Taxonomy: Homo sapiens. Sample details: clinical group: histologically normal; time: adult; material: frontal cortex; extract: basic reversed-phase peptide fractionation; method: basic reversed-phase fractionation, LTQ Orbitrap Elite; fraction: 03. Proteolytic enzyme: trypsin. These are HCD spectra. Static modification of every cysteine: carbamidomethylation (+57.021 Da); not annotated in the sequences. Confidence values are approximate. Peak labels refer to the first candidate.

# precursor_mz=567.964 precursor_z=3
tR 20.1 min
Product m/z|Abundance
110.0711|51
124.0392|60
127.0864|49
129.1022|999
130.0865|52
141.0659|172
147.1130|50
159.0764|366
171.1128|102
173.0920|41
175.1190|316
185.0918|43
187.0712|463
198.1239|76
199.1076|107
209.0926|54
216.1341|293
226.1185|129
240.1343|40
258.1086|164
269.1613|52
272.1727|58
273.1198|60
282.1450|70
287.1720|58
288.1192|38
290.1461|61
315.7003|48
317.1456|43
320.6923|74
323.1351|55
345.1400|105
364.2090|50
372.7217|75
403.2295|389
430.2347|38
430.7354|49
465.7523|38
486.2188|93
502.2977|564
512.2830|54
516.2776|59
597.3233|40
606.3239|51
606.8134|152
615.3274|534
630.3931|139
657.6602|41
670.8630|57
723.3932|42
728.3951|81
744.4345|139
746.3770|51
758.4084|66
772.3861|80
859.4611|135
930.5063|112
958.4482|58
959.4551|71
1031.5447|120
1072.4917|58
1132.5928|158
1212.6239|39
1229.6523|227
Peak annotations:
mz,ion
159.0764,a_2
171.1128,int PT-28
173.0920,int TA
175.1190,y_1
187.0712,b_2
198.1239,int SK-18
199.1076,int PT
216.1341,int SK
258.1086,b_3
269.1613,int ASK-18
273.1198,y_2-17
287.1720,int ASK
288.1192,int EAS
290.1461,y_2
315.7003,y_5^2
317.1456,a_4
345.1400,b_4
364.2090,y_6-17^2
372.7217,y_6^2
403.2295,y_3
430.2347,y_7^2
465.7523,y_8^2
486.2188,int PTTAD
502.2977,y_4
516.2776,y_9^2
606.3239,y_11-18^2
606.8134,y_11-17^2
615.3274,y_11^2
630.3931,y_5
670.8630,y_12-17^2
744.4345,y_6
758.4084,y_14^2
772.3861,b_8
859.4611,y_7
930.5063,y_8
958.4482,b_10
959.4551,b_10 M+1
1031.5447,y_9
1072.4917,b_11
1132.5928,y_10
1212.6239,y_11-17
1229.6523,y_11
Assignment: GEASKPTTADNKVIDR
Confidence: 99%
Competing matches: none
Modifications: none
Formula: C70H120N22O27
Matched intensity: 72%
Backbone bonds with an ion: 14 of 15
Species: Homo sapiens
Residues the ladder does not order: G1-E2